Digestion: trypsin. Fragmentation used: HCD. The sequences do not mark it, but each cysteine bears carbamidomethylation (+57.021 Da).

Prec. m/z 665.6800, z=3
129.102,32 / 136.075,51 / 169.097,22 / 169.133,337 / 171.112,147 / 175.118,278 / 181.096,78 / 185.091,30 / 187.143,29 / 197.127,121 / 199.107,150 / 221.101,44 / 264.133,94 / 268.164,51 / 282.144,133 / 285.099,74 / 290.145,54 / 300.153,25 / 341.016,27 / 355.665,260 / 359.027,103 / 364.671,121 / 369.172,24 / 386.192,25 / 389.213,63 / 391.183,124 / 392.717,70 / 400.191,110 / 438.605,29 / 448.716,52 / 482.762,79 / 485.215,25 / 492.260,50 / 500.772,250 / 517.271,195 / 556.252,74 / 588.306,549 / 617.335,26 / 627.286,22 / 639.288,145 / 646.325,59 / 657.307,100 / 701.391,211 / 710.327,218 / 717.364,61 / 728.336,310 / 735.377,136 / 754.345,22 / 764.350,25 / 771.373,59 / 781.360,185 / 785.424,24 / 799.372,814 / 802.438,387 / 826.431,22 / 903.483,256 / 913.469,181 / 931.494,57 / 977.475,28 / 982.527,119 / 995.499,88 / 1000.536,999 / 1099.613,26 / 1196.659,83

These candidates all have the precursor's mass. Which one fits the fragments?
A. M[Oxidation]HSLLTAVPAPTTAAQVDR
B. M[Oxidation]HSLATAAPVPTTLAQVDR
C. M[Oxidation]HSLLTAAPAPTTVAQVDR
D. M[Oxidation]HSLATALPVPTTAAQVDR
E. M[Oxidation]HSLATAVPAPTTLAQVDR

M[Oxidation]HSLATAAPVPTTLAQVDR, listed as B. The matched b and y ions number 7 for A, 21 for B, 7 for C, 11 for D and 17 for E.

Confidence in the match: 0.99
Ion assignments: 169.097 (int. AP) | 169.133 (int. PV-CO) | 171.112 (int. PT-CO) | 175.118 (y1) | 181.096 (int. PT-H2O) | 197.127 (int. PV) | 199.107 (int. PT) | 221.101 (b2-CH4SO) | 268.164 (int. APV) | 282.144 (int. PTT-H2O) | 285.099 (b2) | 290.145 (y2) | 300.153 (int. PTT) | 355.665 (b7-H2O^2+) | 364.671 (b7^2+) | 389.213 (y3) | 391.183 (b8-H2O^2+) | 392.717 (y7-H2O^2+) | 400.191 (b8^2+) | 448.716 (b9^2+) | 485.215 (b4) | 492.260 (y9-NH3^2+) | 500.772 (y9^2+) | 517.271 (y4) | 556.252 (b5) | 588.306 (y5) | 639.288 (b6-H2O) | 701.391 (y6) | 710.327 (b7-H2O) | 728.336 (b7) | 735.377 (b8-CH4SO) | 771.373 (a8) | 781.360 (b8-H2O) | 799.372 (b8) | 802.438 (y7) | 903.483 (y8) | 931.494 (b10-CH4SO) | 977.475 (b10-H2O) | 982.527 (y9-H2O) | 995.499 (b10) | 1000.536 (y9) | 1099.613 (y10) | 1196.659 (y11)